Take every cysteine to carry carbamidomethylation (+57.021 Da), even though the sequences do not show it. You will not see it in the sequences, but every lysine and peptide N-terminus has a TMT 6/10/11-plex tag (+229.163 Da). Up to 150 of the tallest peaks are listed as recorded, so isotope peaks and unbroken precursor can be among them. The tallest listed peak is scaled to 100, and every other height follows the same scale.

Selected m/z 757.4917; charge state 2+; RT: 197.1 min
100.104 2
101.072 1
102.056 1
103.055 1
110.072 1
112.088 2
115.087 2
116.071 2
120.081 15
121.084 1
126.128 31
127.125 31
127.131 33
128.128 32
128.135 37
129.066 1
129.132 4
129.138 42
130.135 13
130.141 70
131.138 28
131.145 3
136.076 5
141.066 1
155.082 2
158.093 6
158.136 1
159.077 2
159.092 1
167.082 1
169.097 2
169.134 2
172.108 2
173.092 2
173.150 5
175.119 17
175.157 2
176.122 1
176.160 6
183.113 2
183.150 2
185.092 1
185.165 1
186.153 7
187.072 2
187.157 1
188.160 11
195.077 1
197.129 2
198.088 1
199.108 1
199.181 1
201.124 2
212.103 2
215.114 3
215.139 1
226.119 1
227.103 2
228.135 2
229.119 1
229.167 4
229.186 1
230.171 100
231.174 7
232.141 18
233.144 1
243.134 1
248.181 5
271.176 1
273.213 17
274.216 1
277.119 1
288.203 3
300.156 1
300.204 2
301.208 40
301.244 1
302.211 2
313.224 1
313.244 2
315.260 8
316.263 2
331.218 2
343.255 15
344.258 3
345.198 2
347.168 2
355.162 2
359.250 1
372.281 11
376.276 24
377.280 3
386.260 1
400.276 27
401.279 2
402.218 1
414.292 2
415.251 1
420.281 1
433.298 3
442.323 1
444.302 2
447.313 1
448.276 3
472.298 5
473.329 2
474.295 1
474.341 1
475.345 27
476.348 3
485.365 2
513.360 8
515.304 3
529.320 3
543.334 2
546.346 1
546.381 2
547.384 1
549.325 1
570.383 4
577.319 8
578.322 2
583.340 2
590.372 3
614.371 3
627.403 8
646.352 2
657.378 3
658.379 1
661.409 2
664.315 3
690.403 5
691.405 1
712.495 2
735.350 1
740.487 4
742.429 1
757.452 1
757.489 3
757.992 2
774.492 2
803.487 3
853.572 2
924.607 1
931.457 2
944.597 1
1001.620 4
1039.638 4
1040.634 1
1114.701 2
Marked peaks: 376.276 (y1 +K), 475.345 (y2 +V), 590.372 (y3 +D), 661.409 (y4 +A), 774.492 (y5 +L), 944.597 (y7 +GL), 1001.620 (y8 +G), 1114.701 (y9 +I), 301.208 (b1 +A), 400.276 (b2 +V), 513.360 (b3 +I), 570.383 (b4 +G), 627.403 (b5 +G), 740.487 (b6 +L), 853.572 (b7 +L), 924.607 (b8 +A), 1039.638 (b9 +D), 359.250 (y1-NH3), 273.213 (a1), 372.281 (a2), 485.365 (a3), 712.495 (a6), 757.489 (prec²⁺), 228.135 (internal IGG), 300.156 (internal LAD), 230.171 (intact tag), 126.128 (reporter ion), 127.125 (reporter ion), 127.131 (reporter ion), 128.128 (reporter ion), 128.135 (reporter ion), 129.132 (reporter ion), 129.138 (reporter ion), 130.135 (reporter ion), 130.141 (reporter ion), 131.138 (reporter ion), 131.145 (reporter ion), 231.174 (intact tag isotope), 274.216 (a1 isotope), 302.211 (b1 isotope), 377.280 (y1 isotope), 401.279 (b2 isotope), 476.348 (y2 isotope), 757.992 (prec²⁺ isotope), 1040.634 (b9 isotope)
Candidates, best first:
* AVIGGLLADVK, 0.99
Backbone bonds with an ion: 10 of 10
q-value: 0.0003

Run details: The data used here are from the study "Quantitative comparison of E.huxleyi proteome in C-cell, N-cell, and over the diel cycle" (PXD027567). Species sampled: Emiliania huxleyi. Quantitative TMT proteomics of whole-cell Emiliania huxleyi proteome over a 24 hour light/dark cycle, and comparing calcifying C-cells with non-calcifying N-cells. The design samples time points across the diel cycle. Digestion was done with trypsin. Acquisition details: instrument Q Exactive HF, fragmentation HCD.